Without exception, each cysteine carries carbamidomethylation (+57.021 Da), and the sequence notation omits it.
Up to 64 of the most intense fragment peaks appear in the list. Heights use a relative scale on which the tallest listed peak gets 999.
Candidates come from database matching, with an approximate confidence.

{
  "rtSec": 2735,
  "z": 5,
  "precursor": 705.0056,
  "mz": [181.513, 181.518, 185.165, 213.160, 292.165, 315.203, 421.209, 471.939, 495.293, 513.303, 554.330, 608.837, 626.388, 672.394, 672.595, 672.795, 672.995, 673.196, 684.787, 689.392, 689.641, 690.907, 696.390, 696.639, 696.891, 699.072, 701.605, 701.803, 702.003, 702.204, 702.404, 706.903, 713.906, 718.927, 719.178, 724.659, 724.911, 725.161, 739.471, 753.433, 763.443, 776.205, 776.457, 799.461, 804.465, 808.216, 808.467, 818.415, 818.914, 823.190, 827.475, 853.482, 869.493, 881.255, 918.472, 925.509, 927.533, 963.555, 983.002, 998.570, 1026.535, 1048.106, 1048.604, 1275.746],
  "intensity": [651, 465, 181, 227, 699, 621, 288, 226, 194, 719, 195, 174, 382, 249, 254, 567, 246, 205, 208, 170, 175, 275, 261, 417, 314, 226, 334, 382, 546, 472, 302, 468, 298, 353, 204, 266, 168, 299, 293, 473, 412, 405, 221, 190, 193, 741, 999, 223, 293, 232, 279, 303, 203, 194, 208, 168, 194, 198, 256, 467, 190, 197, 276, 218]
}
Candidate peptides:
  YKEEVLALRNPLVAASLQLHAAVSAHLLPTPAK, good, 90%
Modified residues: none; Precursor mass error: -0.4 ppm; Matched intensity: 46%; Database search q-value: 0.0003; Protein's organism: Chlamydomonas reinhardtii; Observed mass: 3519.992 Da
Marked peaks: b2 at 292.165 | y3 at 315.203 | b3 at 421.209 | y5-H2O at 495.293 | y5 at 513.303 | b10²⁺ at 608.837 | y6 at 626.388 | y32⁵⁺ at 672.394 | y32⁵⁺ iso1 at 672.595 | y32⁵⁺ iso2 at 672.795 | y32⁵⁺ iso3 at 672.995 | y21³⁺ at 699.072 | precursor-NH3⁵⁺ at 701.605 | precursor-NH3⁵⁺ iso1 at 701.803 | precursor-NH3⁵⁺ iso2 at 702.003 | precursor-NH3⁵⁺ iso3 at 702.204 | y14²⁺ at 706.903 | b12²⁺ at 713.906 | y7 at 739.471 | b13²⁺ at 763.443 | y16²⁺ at 827.475 | y18²⁺ at 927.533 | b18²⁺ at 998.570 | y21²⁺ at 1048.106 | y21²⁺ iso1 at 1048.604 | y13 at 1275.746

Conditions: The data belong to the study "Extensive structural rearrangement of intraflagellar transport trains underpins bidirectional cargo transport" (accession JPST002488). The sample was taken from Chlamydomonas reinhardtii. Deciliated cilia cross-linked in situ with 1 mM DSSO, acetone precipitated, reduced, alkylated, digested with trypsin/LysC, C18 desalted, fractionated by Superdex 30 size exclusion chromatography; Orbitrap Eclipse LC-MS with FAIMS at several compensation voltages. Sample conditions: strain: CC-4422 (dhc1b-3, mt+); genotype: dhc1b-3 temperature-sensitive dynein-2 heavy chain mutant; material: cilia; treatment: 34 °C for 10 hours, in situ DSSO cross-linking; medium: Tris-acetate-phosphate (TAP); extract: DSSO cross-linked peptides, size exclusion chromatography fraction; fraction: SEC B2. The enzyme used for digestion was trypsin. MS/MS acquired on Orbitrap Eclipse.